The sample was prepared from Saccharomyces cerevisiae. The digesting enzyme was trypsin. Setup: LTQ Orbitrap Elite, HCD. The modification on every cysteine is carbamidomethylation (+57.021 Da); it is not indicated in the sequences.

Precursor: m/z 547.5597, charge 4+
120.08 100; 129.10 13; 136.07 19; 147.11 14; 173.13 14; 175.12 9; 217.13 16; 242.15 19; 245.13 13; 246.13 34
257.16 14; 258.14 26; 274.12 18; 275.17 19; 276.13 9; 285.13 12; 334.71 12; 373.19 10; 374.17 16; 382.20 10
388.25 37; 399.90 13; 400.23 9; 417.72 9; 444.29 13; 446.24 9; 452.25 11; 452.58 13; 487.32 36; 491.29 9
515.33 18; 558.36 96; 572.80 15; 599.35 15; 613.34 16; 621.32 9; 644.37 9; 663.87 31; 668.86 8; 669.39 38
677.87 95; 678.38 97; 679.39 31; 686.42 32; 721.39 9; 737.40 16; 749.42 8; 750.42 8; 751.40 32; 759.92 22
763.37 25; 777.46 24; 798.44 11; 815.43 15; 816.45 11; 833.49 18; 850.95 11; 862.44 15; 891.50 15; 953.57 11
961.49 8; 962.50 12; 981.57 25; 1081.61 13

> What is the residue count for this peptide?
Residue count: 18.

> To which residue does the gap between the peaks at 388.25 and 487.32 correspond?
The two peaks differ by 99.07; this matches valine (V), residue mass 99.07.

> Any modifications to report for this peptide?
None to report.

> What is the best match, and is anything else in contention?
CLVNRKPIPFEFQAVIQK (almost certain, 99%)

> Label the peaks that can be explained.
F immonium 120.08, y1-18 129.10, y1 147.11, int PF-28 217.13, int IQ 242.15, int PF 245.13, a2 246.13, y2-18 257.16, y2-17 258.14, b2 274.12, y2 275.17, int FQ 276.13, b3 373.19, int PFE 374.17, y3 388.25, b11(3+) 452.25, b11(3+) 13C 452.58, y4 487.32, b8(2+) 491.29, y5 558.36, b10(2+) 613.34, b11-18(2+) 668.86, y6-17 669.39, b11(2+) 677.87, y6 686.42, b12(2+) 751.40, b13(2+) 815.43, y7 833.49, b14(2+) 850.95, a8 953.57, b8 981.57